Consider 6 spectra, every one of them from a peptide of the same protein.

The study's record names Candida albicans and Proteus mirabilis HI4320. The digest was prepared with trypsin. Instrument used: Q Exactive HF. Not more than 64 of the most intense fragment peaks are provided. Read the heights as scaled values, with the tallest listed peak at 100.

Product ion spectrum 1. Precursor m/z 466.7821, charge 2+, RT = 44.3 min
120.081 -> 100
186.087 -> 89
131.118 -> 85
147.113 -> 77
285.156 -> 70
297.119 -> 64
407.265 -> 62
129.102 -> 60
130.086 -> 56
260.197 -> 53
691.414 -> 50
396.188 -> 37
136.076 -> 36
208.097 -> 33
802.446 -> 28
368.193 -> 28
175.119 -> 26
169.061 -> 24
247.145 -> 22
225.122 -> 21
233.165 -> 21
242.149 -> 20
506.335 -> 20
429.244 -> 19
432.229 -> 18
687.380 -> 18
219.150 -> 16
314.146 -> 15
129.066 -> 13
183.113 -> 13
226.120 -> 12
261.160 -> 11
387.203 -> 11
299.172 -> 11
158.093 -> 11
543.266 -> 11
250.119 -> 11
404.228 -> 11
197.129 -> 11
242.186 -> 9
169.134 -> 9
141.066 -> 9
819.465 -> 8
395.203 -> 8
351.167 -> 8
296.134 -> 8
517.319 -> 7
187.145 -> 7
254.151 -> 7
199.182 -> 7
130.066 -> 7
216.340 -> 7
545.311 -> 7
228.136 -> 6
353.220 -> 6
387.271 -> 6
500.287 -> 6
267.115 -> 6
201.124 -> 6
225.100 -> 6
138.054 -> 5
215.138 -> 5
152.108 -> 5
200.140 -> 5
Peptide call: LQGQVFLK (prob. 99%)
Peaks accounted for: imm F at 120.081, y1-H2O at 129.102, y1-NH3 at 130.086, y1 at 147.113, b2-NH3 at 225.122, b2 at 242.149, y2-H2O at 242.186, y2 at 260.197, GQV internal at 285.156, b3 at 299.172, QGQ internal at 314.146, y3 at 407.265, y4 at 506.335, y6 at 691.414, y7-NH3 at 802.446, y7 at 819.465

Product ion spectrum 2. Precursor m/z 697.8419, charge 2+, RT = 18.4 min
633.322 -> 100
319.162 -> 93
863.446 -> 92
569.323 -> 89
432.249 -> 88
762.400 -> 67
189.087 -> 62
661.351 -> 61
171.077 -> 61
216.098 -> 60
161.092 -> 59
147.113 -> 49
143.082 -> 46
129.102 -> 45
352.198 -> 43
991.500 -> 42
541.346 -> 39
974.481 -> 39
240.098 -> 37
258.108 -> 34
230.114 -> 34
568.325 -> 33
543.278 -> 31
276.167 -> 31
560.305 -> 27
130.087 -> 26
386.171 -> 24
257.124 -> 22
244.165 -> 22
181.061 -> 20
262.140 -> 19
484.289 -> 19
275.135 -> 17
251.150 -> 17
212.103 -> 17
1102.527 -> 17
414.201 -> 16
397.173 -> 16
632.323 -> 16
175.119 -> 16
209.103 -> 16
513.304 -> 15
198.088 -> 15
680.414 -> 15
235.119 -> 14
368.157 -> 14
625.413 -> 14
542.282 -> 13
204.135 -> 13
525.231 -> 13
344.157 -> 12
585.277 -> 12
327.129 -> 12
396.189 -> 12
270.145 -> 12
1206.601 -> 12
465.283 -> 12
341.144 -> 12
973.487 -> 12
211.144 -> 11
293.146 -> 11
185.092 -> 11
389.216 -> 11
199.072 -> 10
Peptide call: STSQQTTTQLGDK (prob. 99%)
Peaks accounted for: y1-H2O at 129.102, y1-NH3 at 130.087, y1 at 147.113, a2 at 161.092, b2-H2O at 171.077, b2 at 189.087, SQ-H2O internal at 198.088, QT-H2O internal at 212.103, SQ internal at 216.098, QT internal at 230.114, QQ internal at 257.124, b3-H2O at 258.108, y2 at 262.140, y3 at 319.162, SQQ internal at 344.157, b4-H2O at 386.171, QLGD internal at 414.201, y4 at 432.249, y5-NH3 at 543.278, y5 at 560.305, y6 at 661.351, y7 at 762.400, y8 at 863.446, y9-H2O at 973.487, y9-NH3 at 974.481, y9 at 991.500, y11 at 1206.601

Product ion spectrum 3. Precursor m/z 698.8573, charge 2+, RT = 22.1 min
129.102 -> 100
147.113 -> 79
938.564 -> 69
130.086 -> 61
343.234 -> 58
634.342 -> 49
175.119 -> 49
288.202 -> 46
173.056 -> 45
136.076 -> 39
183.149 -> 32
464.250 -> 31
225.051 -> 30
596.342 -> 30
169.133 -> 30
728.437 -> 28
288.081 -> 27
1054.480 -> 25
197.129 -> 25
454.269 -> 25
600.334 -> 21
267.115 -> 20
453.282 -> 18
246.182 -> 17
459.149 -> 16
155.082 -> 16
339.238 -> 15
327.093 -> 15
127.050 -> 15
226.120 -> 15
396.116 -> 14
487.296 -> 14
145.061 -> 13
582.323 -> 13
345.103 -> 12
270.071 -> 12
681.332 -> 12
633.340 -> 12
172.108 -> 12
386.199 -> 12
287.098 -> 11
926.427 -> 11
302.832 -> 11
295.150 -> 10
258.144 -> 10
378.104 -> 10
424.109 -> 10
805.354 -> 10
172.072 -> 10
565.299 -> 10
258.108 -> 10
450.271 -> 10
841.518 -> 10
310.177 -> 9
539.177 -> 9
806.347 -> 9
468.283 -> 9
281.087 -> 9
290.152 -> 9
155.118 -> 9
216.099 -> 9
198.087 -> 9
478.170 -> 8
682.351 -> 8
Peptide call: DGDGNPIKEQPVK (prob. 99%)
Peaks accounted for: y1-H2O at 129.102, y1-NH3 at 130.086, a2 at 145.061, y1 at 147.113, PV-CO internal at 169.133, GN internal at 172.072, b2 at 173.056, PV internal at 197.129, QP internal at 226.120, y2 at 246.182, EQ internal at 258.108, KE internal at 258.144, b3-H2O at 270.071, DGN internal at 287.098, b3 at 288.081, b4-H2O at 327.093, PIK internal at 339.238, y3 at 343.234, b4 at 345.103, y4-H2O at 453.282, y4-NH3 at 454.269, b5 at 459.149, PIKE internal at 468.283, b6-NH3 at 539.177, y5-H2O at 582.323, PIKEQ internal at 596.342, y5 at 600.334, y6 at 728.437, y7 at 841.518, b9 at 926.427, y8 at 938.564, b10 at 1054.480

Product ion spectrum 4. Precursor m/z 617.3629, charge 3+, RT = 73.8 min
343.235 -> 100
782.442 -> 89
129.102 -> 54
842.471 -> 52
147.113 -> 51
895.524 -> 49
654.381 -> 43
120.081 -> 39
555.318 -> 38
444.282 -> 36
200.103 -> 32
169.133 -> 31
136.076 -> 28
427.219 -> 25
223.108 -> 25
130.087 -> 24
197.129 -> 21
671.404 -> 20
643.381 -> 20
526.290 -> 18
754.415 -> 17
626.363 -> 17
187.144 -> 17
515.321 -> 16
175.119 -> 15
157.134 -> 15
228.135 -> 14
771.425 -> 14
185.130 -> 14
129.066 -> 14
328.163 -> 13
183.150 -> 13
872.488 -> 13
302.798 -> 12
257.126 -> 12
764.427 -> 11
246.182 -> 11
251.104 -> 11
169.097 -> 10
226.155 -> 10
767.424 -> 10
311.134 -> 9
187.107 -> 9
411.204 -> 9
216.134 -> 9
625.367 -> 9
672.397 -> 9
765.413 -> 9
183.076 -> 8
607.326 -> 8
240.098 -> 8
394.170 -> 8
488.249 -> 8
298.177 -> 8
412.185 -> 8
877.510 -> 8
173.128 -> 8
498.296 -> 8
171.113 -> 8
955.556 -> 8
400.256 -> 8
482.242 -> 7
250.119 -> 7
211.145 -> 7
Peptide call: KPLTDVQIIAQQATPVK (prob. 99%)
Peaks accounted for: y1-H2O at 129.102, y1-NH3 at 130.087, y1 at 147.113, IA-CO internal at 157.134, PV-CO internal at 169.133, PL-CO internal at 183.150, IA internal at 185.130, PV internal at 197.129, AQ internal at 200.103, PL internal at 211.145, b2 at 226.155, VQ internal at 228.135, y2 at 246.182, QQ internal at 257.126, TPV internal at 298.177, AQQ internal at 328.163, y3 at 343.235, PLTD internal at 427.219, y4 at 444.282, y5-NH3 at 498.296, y5 at 515.321, PLTDV internal at 526.290, b5 at 555.318, y6-H2O at 625.367, y6-NH3 at 626.363, y6 at 643.381, b6 at 654.381, b14++ at 754.415, b7-H2O at 764.427, b7-NH3 at 765.413, y7 at 771.425, b7 at 782.442, y8 at 842.471, b8-H2O at 877.510, b8 at 895.524, y9 at 955.556

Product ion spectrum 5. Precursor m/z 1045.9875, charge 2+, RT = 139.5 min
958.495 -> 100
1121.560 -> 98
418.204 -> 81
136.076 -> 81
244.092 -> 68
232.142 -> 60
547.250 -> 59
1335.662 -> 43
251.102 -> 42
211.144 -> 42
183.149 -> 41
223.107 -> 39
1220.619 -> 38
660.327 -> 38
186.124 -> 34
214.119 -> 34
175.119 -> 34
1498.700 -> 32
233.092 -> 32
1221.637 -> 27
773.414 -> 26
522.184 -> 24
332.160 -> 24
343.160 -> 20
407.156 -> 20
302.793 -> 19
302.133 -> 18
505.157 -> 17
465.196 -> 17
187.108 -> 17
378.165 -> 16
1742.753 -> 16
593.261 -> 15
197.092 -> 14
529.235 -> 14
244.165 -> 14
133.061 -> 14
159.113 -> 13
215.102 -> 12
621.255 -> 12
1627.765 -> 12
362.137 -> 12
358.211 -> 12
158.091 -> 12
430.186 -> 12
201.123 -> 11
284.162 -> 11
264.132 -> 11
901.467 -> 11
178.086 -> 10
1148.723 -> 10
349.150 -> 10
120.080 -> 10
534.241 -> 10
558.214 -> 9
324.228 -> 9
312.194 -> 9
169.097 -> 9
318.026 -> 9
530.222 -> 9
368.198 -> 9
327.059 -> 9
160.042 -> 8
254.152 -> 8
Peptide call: YSVDQYDVYGQLIEGEGR (prob. 99%)
Peaks accounted for: imm Y at 136.076, y1-NH3 at 158.091, SV-CO internal at 159.113, SV-H2O internal at 169.097, y1 at 175.119, SV internal at 187.108, VD internal at 215.102, a2 at 223.107, y2 at 232.142, b2-H2O at 233.092, DQ internal at 244.092, b2 at 251.102, SVD internal at 302.133, b3-H2O at 332.160, VDQ internal at 343.160, YGQ internal at 349.150, YDV internal at 378.165, DQY internal at 407.156, y4 at 418.204, b4 at 465.196, DQYD internal at 522.184, y5-H2O at 529.235, y5-NH3 at 530.222, y5 at 547.250, b5 at 593.261, y6 at 660.327, y7 at 773.414, y8 at 901.467, y9 at 958.495, y10 at 1121.560, y11 at 1220.619, y12 at 1335.662, y13 at 1498.700

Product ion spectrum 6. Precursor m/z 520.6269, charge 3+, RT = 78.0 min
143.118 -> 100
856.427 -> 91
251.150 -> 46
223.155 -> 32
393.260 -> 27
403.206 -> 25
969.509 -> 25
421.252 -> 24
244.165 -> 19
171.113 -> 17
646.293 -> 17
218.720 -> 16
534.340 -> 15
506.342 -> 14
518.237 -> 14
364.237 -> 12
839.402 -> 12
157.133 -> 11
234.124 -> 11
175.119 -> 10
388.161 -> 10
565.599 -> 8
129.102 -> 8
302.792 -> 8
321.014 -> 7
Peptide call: AVGILHLPLQDNNR (prob. 99%)
Peaks accounted for: a2 at 143.118, b2 at 171.113, y1 at 175.119, LH-CO internal at 223.155, LH internal at 251.150, ILH internal at 364.237, y3 at 403.206, y4 at 518.237, y5 at 646.293, y7-NH3 at 839.402, y7 at 856.427, y8 at 969.509

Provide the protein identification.
Alpha-2-macroglobulin (PMI1851, B4EZT9, Proteus mirabilis).